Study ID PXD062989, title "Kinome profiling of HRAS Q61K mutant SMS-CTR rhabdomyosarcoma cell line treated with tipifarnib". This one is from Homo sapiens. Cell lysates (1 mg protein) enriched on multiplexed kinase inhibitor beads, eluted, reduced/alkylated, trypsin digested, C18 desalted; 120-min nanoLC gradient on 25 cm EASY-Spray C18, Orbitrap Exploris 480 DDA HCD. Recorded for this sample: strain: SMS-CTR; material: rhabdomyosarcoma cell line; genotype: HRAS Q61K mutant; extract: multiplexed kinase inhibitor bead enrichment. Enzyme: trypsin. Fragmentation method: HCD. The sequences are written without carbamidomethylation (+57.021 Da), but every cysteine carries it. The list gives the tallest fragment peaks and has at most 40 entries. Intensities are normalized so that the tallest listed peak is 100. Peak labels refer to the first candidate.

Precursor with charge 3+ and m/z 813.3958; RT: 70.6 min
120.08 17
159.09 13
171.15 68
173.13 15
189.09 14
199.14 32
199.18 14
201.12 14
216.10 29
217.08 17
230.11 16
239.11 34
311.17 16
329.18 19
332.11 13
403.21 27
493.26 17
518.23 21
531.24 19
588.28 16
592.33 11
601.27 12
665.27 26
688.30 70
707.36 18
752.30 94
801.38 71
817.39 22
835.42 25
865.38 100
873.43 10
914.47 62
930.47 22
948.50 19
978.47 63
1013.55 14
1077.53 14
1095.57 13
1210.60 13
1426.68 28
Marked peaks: 403.21 y3, 518.23 y4, 665.27 y5, 752.30 y6, 865.38 y7, 978.47 y8, 1077.53 y9, 201.12 b2, 329.18 b3, 588.28 b5, 817.39 b7, 930.47 b8, 601.27 y5-CH4SO, 688.30 y6-CH4SO, 801.38 y7-CH4SO, 914.47 y8-CH4SO, 311.17 b3-H2O, 173.13 a2, 189.09 internal SE-CO, 216.10 internal SQ, 217.08 internal SE, 230.11 internal QT
Assignment: LSQMQTQISETNVILSM(ox)DNNR, probability 99%
Modified residues: oxidation on M17; Calculated monoisotopic mass: 2437.1577 Da; Intensity explained: 67%; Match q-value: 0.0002; Protein: Keratin, type II cytoskeletal 1 (KRT1, P04264); Position in protein: 323-343; Order taken from the database: L1-S2, M4-Q5, T6-Q7, S9-N12, N19-R21